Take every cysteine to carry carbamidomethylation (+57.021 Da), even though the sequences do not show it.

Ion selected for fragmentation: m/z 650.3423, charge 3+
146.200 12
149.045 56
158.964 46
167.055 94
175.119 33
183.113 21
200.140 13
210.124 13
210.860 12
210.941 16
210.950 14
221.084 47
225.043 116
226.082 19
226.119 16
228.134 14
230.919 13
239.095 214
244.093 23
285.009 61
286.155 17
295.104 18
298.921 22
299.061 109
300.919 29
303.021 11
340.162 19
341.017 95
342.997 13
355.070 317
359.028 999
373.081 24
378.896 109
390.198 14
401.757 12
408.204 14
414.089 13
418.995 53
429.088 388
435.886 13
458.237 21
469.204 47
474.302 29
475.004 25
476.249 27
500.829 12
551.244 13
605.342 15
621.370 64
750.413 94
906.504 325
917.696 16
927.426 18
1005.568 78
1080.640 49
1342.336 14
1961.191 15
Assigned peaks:
mz,ion
175.119,y1+ +R
474.302,y4+ +LSV
621.370,y5+ +F
750.413,y6+ +E
906.504,y8+ +GV
1005.568,y9+ +V
228.134,b2+ +QV
476.249,b4+ +FT
210.124,b2-H2O+
458.237,b4-H2O+
927.426,b8-NH3+
200.140,a2+
Proposed peptide: QVFTPQNEVGVEFLSVR
Match confidence: 99%
Mods: none
Molecular formula: C88H137N23O27
Calculated monoisotopic mass: 1948.0054 Da
Error: -0.2 ppm
Bonds covered: 8 of 16
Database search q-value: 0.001
Protein match: Uncharacterized protein (NCAV_1162, A0A2K5ARU7)
Position in protein: 32-48
Precursor neutral mass: 1948.005 Da
Cleavage: one end was not made by the enzyme

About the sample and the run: This one is from Candidatus Nitrosocaldus cavascurensis. Sample details: material: cell membrane fraction; medium: freshwater medium with 1 mM ammonium chloride and 1 mM pyruvate; setting: bioreactor batch culture at 68 °C, pH 7.0; extract: n-dodecyl-beta-D-maltoside solubilized membrane proteins, blue-native PAGE gel bands. Protease: trypsin. Acquisition was done on Q Exactive HF. Where isotope peaks gave a fragment's charge, it was converted to its singly charged m/z.